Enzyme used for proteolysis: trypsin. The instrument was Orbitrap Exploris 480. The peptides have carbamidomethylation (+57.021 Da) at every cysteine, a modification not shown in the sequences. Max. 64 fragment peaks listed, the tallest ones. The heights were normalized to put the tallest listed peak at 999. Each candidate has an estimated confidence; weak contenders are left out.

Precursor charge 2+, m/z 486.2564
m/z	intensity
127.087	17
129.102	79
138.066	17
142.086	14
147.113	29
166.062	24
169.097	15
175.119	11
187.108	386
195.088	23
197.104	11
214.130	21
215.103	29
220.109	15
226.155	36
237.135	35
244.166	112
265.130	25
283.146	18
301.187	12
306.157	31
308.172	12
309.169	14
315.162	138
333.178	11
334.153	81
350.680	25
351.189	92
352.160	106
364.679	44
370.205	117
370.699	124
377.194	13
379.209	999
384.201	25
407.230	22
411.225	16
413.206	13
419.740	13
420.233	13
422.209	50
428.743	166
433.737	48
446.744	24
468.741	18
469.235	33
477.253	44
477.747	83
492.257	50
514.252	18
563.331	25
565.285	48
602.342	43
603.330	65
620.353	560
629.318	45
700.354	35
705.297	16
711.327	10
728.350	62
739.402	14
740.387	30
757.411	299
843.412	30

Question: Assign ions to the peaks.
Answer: 379.209: y6++; 620.353: y5; 187.108: a2; 757.411: y6; 428.743: y7++; 370.699: y6-NH3++; 244.166: y2; 352.160: b3; 351.189: internal-HGR; 477.747: parent-NH3++; 334.153: b3-H2O; 129.102: y1-H2O; 603.330: y5-NH3; 728.350: b6; 565.285: b5; 477.253: parent-H2O++; 364.679: b6++; 226.155: y2-H2O; 237.135: internal-VH; 700.354: a6; 740.387: y6-NH3; 215.103: b2; 147.113: y1; 563.331: y4; 195.088: internal-HG; 407.230: y3; 214.130: internal-GR; 283.146: b5++; 514.252: internal-HGRY; 420.233: y7-NH3++; 413.206: b7++; 377.194: internal-GRY; 711.327: b6-NH3

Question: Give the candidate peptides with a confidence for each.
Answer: DVHGRYPK
Certainty: 0.99

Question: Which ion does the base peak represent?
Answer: The signal at m/z 379.209 is annotated y6++: the last 6 residues (HGRYPK), charge 2+.

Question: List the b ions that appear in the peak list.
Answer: b2, b3, b5, b6 and b7.

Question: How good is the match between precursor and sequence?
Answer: Referenced to the computed m/z of 486.2565, the error is -0.2 ppm.

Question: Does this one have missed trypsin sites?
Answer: The enzyme failed to cut after R5, giving a count of 1.